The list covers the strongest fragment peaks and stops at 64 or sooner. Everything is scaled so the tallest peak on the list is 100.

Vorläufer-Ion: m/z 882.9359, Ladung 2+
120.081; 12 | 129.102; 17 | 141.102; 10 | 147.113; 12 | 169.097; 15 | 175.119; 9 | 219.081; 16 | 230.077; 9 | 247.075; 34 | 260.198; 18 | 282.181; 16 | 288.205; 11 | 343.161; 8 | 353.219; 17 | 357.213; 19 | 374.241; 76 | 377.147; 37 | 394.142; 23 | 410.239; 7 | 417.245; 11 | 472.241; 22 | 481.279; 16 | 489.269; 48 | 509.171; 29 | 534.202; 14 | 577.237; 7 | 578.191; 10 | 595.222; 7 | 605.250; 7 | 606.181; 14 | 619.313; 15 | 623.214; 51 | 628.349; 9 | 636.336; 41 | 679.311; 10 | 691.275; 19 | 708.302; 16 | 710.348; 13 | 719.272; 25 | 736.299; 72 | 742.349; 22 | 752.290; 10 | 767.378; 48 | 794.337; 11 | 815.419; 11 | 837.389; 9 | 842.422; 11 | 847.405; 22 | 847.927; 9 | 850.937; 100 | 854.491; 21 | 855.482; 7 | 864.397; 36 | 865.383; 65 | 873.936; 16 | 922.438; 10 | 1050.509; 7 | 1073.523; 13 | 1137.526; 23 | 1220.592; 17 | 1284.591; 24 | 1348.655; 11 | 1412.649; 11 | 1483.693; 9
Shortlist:
* APIAQFSQKDM[Oxidation]DELR | toss-up
* APIAQFSQKDM[Oxidation]DEIR | toss-up
Neutral mass: 1763.857 Da
Fragment assignments, assuming the first: 175.12 -> y1 +R | 288.21 -> y2 +L | 417.25 -> y3 +E | 679.31 -> y5 +M[Oxidation]D | 794.34 -> y6 +D | 922.44 -> y7 +K | 1137.53 -> y9 +SQ | 1284.59 -> y10 +F | 1412.65 -> y11 +Q | 1483.69 -> y12 +A | 742.35 -> y12++ | 847.41 -> y14++ +PI | 169.10 -> b2 +AP | 282.18 -> b3 +I | 353.22 -> b4 +A | 481.28 -> b5 +Q | 628.35 -> b6 +F | 1073.52 -> y9-CH4SO | 1220.59 -> y10-CH4SO | 1348.66 -> y11-CH4SO | 710.35 -> y12-CH4SO++ | 815.42 -> y14-CH4SO++ | 141.10 -> a2 | 850.94 -> precursor-CH4SO++ | 873.94 -> precursor-H2O++ | 410.24 -> internal-PIAQ | 120.08 -> immonium F

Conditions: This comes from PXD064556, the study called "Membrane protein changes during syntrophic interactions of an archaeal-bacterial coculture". The study covers Nitratidesulfovibrio vulgaris str. Hildenborough and Methanococcus maripaludis S2. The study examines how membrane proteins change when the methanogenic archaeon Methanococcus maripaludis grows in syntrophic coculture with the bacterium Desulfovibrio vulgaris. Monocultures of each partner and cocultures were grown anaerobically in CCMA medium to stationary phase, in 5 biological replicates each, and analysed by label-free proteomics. Sample conditions: treatment: monoculture; material: whole cells; medium: CCMA medium, anaerobic, 37 °C; time: stationary phase. Digestion protease: trypsin. Spectra were acquired by HCD fragmentation; the instrument was Orbitrap Exploris 480.